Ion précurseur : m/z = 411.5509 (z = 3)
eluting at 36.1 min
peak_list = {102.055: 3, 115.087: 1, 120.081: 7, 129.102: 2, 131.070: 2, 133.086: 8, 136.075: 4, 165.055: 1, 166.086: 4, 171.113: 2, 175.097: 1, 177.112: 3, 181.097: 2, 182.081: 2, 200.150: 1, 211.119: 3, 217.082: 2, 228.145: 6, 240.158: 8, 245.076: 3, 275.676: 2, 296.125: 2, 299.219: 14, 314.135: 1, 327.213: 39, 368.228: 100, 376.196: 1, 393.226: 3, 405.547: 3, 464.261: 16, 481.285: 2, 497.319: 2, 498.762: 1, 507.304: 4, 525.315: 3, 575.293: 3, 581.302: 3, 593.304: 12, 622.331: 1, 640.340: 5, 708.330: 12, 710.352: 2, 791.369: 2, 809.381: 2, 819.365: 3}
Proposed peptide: RAVPTDEARAF
Estimated probability: 99%
Other possibilities: none
Modifications: none | Molecular formula: C53H85N17O17 | Precursor mass error: -0.1 ppm | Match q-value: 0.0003
Matched peaks:
- 102.06: imm(E)
- 120.08: imm(F)
- 166.09: y1
- 171.11: int. AV
- 200.15: a2
- 211.12: b2-NH3
- 217.08: int. TD
- 228.15: b2
- 245.08: int. DE
- 296.13: int. PTD-H2O
- 299.22: a3
- 314.14: int. PTD
- 327.21: b3
- 376.20: y3-NH3
- 393.23: y3
- 405.55: precursor-H2O 3+
- 464.26: y4
- 497.32: a5
- 498.76: b9 2+
- 507.30: b5-H2O
- 525.32: b5
- 575.29: y5-H2O
- 593.30: y5
- 622.33: b6-H2O
- 640.34: b6
- 708.33: y6
- 791.37: y7-H2O
- 809.38: y7

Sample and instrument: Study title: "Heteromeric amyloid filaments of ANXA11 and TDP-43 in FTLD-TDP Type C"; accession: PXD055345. The sample material stems from Homo sapiens. Sample details: material: prefrontal cortex, sarkosyl-insoluble filament extract; clinical group: FTLD-TDP type C; extract: sarkosyl-insoluble, chymotrypsin digest; fraction: 1. Peptides were produced with chymotrypsin as the protease. Precursors were fragmented using HCD; instrument: Q Exactive Plus.